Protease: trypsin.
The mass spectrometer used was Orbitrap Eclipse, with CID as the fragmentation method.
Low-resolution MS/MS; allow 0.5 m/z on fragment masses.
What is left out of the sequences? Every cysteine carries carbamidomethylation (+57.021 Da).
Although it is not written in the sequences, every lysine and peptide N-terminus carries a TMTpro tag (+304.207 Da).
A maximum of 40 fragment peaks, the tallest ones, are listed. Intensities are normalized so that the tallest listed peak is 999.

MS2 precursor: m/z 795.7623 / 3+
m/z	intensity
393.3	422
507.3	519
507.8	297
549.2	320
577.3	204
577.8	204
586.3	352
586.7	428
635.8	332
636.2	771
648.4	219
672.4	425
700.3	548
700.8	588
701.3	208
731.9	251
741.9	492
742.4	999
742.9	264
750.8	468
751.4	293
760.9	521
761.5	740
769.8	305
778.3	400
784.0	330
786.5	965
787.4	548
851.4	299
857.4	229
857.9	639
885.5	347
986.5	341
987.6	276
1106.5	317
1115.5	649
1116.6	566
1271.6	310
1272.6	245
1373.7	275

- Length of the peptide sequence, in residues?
  19 residues.

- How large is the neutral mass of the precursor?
  Computed: 2384.265 Da. Method: (m/z − 1.00728) × 3.

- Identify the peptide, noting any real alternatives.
  TLEHLDTGVETVNPIMGVR [99%]

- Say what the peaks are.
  {"b4²⁺": 393.3, "b6²⁺": 507.3, "b8-H2O²⁺": 577.3, "b8²⁺": 586.3, "b9²⁺": 635.8, "b3": 648.4, "y6": 672.4, "b10²⁺": 700.8, "b11-H2O²⁺": 741.9, "b11²⁺": 750.8, "y7": 786.5, "y7 isotope": 787.4, "b13²⁺": 857.9, "y8": 885.5, "y9": 986.5, "b18²⁺": 1106.5, "y10": 1115.5, "y10 isotope": 1116.6, "y12": 1271.6, "y12 isotope": 1272.6}

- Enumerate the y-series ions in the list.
  y6, y7, y8, y9, y10 and y12.

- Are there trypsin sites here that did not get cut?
  There are none.

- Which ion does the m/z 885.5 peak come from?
  m/z 885.5 is labelled y8, which refers to the last 8 residues (VNPIMGVR), charge 1+.